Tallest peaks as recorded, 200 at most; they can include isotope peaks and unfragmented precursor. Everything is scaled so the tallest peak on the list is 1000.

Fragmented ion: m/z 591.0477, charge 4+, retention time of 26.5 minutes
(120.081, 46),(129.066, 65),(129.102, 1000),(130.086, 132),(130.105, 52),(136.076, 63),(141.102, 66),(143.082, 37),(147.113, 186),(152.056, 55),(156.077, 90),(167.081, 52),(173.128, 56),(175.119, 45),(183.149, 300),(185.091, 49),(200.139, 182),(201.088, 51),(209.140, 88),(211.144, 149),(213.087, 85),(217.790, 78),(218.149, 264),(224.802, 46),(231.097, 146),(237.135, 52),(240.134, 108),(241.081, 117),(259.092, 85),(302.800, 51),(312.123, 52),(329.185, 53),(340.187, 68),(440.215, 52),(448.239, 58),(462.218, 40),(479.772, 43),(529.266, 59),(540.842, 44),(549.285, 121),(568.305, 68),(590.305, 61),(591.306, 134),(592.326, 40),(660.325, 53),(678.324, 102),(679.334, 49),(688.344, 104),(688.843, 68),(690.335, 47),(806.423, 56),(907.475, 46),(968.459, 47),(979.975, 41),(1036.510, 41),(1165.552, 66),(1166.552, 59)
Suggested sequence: EEAKKEEAAPIEETKETTEAK
Confidence in the match: confident, 99%
Lower-ranked matches: -
Elemental formula: C99H165N25O41; Precursor error: +0.9 ppm; Bonds covered: 11 of 20; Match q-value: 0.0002; Order not fixed by the main ion series: A3-A9, P10-I11, T18-E19
Peak assignments: {"129.102": "y1-18", "130.086": "y1-17", "130.105": "y1-18+i", "147.113": "y1", "200.139": "y2-18", "218.149": "y2", "231.097": "a2", "240.134": "internal AAP", "241.081": "b2-18", "259.092": "b2", "312.123": "b3-18", "329.185": "y3-18", "340.187": "internal PIE", "440.215": "b4-18", "448.239": "y4", "549.285": "y5", "568.305": "b5-18", "660.325": "y6-18", "678.324": "y6", "688.344": "y12(2+)", "688.843": "y12(2+)+i", "806.423": "y7", "907.475": "y8", "968.459": "b9-18", "1036.510": "y9", "1165.552": "y10", "1166.552": "y10+i"}

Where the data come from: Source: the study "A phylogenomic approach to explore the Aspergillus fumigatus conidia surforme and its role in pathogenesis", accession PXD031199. Recorded for this sample: material: conidial surface peptides (trypsin shaving); medium: potato dextrose agar. The peptides come from proteins digested with trypsin. Instrument: Q Exactive HF.